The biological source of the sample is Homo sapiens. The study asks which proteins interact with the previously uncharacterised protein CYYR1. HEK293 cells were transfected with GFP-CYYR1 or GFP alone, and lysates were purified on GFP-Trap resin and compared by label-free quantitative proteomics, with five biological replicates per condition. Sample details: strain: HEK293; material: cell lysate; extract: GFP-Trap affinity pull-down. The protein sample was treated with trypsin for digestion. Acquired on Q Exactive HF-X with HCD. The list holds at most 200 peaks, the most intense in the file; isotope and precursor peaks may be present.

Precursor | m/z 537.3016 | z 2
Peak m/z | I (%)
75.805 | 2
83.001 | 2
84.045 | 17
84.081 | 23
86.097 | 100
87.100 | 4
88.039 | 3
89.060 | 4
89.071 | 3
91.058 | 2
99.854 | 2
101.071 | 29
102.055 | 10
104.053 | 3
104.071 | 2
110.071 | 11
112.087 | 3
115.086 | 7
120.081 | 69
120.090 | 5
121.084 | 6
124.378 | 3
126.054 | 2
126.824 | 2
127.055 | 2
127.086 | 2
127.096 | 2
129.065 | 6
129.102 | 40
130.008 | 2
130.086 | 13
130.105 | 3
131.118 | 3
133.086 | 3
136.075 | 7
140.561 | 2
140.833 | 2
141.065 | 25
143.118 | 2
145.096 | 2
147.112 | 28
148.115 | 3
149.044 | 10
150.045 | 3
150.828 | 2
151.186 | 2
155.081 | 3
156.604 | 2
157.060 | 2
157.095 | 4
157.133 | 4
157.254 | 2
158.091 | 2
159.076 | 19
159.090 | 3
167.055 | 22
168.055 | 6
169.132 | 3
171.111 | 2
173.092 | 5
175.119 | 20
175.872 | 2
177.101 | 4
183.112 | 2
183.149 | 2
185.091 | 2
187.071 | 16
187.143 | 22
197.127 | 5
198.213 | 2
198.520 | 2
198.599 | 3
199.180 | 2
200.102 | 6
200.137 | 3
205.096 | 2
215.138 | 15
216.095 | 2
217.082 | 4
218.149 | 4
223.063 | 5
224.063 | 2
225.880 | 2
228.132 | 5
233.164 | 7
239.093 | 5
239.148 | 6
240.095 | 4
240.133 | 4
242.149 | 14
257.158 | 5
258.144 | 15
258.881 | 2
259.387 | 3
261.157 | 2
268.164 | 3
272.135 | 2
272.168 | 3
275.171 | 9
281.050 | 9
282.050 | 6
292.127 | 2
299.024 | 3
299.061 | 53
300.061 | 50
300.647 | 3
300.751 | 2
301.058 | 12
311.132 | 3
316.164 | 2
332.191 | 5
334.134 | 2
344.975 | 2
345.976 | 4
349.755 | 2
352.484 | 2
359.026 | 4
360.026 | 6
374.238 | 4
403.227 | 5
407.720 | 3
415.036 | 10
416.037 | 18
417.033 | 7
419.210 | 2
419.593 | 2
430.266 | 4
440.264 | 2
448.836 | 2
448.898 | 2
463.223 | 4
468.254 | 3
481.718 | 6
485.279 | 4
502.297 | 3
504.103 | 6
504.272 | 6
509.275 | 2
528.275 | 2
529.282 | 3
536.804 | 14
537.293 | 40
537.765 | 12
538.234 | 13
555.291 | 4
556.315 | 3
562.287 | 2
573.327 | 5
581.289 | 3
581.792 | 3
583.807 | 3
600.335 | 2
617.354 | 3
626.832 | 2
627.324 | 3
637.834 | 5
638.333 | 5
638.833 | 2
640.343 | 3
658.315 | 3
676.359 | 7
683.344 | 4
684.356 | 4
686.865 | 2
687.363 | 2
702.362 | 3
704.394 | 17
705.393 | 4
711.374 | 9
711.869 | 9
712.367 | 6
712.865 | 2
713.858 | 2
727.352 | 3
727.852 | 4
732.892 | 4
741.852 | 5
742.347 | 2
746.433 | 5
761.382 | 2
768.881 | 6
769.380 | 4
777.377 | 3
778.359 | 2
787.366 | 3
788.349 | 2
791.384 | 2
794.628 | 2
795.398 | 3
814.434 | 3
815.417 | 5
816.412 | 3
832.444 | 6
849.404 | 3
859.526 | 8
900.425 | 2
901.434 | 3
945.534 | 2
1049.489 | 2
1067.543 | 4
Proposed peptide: GALQSITAGQK (almost certain)
Modified residues: none
Elemental formula: C45H80N14O16
Monoisotopic mass: 1072.5877 Da
Mass error: +0.9 ppm
Intensity explained: 28%
Bond coverage: 9 of 10
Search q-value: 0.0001
Protein's organism: Homo sapiens
Neutral mass: 1072.589 Da
Residues the ladder does not order: G1-A2
What each peak is: y(1) at 147.112, y(2) at 275.171, y(3) at 332.191, y(4) at 403.227, y(5) at 504.272, y(6) at 617.354, y(7) at 704.394, y(8) at 832.444, y(9) at 945.534, b(2) at 129.065, b(3) at 242.149, y(1)-H2O at 129.102, y(1)-NH3 at 130.086, y(2)-H2O at 257.158, y(2)-NH3 at 258.144, y(6)-NH3 at 600.335, y(7)-NH3 at 687.363, y(8)-H2O at 814.434, y(8)-NH3 at 815.417, y(8)-H2O^2+ at 407.720, a(2) at 101.071, immonium Q-NH3 at 84.045, immonium K-NH3 at 84.081, immonium L/I at 86.097, immonium L/I iso1 at 87.100, y(1)-H2O iso1 at 130.105, y(1) iso1 at 148.115, y(7) iso1 at 705.393